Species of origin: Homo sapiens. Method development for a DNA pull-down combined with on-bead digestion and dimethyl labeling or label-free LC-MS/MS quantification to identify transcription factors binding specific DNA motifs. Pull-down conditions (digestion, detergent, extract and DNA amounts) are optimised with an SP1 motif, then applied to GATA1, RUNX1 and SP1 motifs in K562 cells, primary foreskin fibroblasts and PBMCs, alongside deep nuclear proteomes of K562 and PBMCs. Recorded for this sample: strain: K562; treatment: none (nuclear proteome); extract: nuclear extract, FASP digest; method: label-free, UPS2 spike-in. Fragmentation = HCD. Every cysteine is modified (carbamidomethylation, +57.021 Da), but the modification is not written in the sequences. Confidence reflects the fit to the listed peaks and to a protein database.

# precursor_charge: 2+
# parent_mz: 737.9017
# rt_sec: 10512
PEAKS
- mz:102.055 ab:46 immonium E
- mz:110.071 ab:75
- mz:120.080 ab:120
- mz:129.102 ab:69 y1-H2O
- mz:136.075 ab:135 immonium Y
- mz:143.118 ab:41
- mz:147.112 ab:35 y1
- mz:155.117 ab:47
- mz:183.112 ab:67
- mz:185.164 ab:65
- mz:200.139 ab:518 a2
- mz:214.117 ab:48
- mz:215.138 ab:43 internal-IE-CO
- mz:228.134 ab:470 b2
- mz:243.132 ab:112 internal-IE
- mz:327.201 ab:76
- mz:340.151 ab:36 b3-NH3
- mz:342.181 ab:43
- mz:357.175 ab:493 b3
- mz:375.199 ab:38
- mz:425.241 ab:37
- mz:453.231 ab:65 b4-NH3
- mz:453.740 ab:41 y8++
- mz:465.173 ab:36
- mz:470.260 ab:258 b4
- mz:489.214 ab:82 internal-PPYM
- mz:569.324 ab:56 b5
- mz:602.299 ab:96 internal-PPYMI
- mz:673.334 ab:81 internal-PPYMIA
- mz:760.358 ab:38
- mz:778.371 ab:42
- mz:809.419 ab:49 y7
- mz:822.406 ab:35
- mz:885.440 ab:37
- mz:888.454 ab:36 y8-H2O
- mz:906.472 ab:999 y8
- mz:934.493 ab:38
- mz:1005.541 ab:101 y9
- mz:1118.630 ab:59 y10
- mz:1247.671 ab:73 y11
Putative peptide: NIELVPPYMIASK 99%
Formula: C68H111N15O19S | Error: -0.9 ppm | Explained intensity: 82% | Cleavages seen: 6 of 12 | Precursor neutral mass: 1473.789 Da | Residues whose order the peaks leave open: N1-I2, P7-S12